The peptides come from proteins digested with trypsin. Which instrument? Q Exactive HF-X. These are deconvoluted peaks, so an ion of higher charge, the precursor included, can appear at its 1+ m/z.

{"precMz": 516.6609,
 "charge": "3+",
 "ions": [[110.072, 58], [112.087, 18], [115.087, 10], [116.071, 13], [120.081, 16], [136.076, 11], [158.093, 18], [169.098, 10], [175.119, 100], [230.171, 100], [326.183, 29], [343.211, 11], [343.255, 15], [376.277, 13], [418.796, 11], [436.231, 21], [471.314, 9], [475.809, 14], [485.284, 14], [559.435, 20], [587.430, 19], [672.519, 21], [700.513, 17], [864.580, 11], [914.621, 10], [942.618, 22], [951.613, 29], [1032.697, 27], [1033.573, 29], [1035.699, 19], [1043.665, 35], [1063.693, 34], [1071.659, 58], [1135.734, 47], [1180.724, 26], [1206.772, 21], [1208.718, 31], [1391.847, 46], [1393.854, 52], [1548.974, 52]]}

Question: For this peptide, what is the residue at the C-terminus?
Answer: Arginine (R).

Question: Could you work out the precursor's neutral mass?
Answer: 1546.961 Da, from (m/z − 1.00728) × 3.

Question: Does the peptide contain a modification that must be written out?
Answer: Yes, namely a TMT 6/10/11-plex tag on the N-terminus and a TMT 6/10/11-plex tag on K1.

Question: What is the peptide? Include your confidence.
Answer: {"[TMT6plex]-K[TMT6plex]LYSIAAPAR": 0.99}

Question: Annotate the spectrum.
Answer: imm(R-NH3) = 112.087, imm(Y) = 136.076, y1-NH3 = 158.093, y1 = 175.119, intact tag = 230.171, y3-NH3 = 326.183, y3 = 343.211, b4++ = 475.809, y5 = 485.284, a1 = 559.435, b1 = 587.430, a2 = 672.519, b2 = 700.513, a5 = 1035.699, b5 = 1063.693

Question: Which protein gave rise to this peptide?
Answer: Lysophosphatidylserine lipase ABHD12 (ABHD12, Q8N2K0), residues 343 to 352.

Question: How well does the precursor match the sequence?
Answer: The deviation from the calculated m/z of 516.6606 is +0.5 ppm.